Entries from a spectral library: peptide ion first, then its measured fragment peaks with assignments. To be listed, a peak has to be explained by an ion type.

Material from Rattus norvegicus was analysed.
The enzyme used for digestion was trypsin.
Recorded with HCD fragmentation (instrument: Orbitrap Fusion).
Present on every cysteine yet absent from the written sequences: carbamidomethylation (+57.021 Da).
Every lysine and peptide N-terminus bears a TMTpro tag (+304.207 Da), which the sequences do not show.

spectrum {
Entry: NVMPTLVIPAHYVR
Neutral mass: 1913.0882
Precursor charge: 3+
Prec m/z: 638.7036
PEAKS
171.113:9 = internal-PT-CO
175.119:14 = y1
181.097:25 = internal-PT-H2O
199.108:11 = internal-PT
287.658:14 = y4++
294.181:12 = internal-PTL-H2O
301.129:7 = internal-HY
306.156:14 = internal-PAH
312.192:8 = internal-PTL
371.703:15 = y6++
419.257:44 = b1
437.251:11 = y3
469.219:12 = internal-PAHY
490.331:18 = a2
518.326:98 = b2
557.283:6 = y4-NH3
568.288:9 = internal-PAHYV
574.309:10 = y4
621.371:8 = a3
645.347:10 = y5
649.366:98 = b3
725.373:10 = y6-NH3
742.399:100 = y6
829.456:28 = b5-H2O
847.466:28 = b5
855.483:22 = y7
954.551:17 = y8
960.550:13 = b6
1067.636:5 = y9
1068.638:5 = y9 isotope
1265.736:7 = y11
1266.738:9 = y11 isotope
}
P(correct): 0.99

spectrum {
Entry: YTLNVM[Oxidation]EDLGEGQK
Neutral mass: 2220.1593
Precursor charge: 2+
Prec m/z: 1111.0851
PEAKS
305.214:67 = cleaved tag
440.283:54 = a1
451.320:100 = y1
468.277:79 = b1
569.325:68 = b2
579.378:13 = y2
636.400:64 = y3
654.414:14 = a3
682.408:24 = b3
765.442:13 = y4
768.456:20 = a4
796.452:57 = b4
822.464:37 = y5
867.525:27 = a5
895.521:39 = b5
935.548:35 = y6
978.555:11 = b6-CH4SO
1050.573:13 = y7
1179.617:10 = y8
1180.617:11 = y8 isotope
1222.624:11 = b8-CH4SO
1262.652:16 = y9-CH4SO
1263.658:18 = y9-CH4SO isotope
}
P(correct): 0.99

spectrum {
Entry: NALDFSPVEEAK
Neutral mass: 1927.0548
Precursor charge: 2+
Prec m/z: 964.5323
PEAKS
120.081:15 = F immonium
185.092:16 = internal-SP
305.214:63 = cleaved tag
419.257:58 = b1
451.320:100 = y1
490.295:47 = b2
522.357:33 = y2
575.384:11 = a3
603.379:24 = b3
651.400:27 = y3
718.405:69 = b4
780.441:18 = y4
865.476:33 = b5
879.508:11 = y5
952.505:35 = b6
976.563:41 = y6
1063.593:12 = y7
1210.662:18 = y8
}
P(correct): 0.99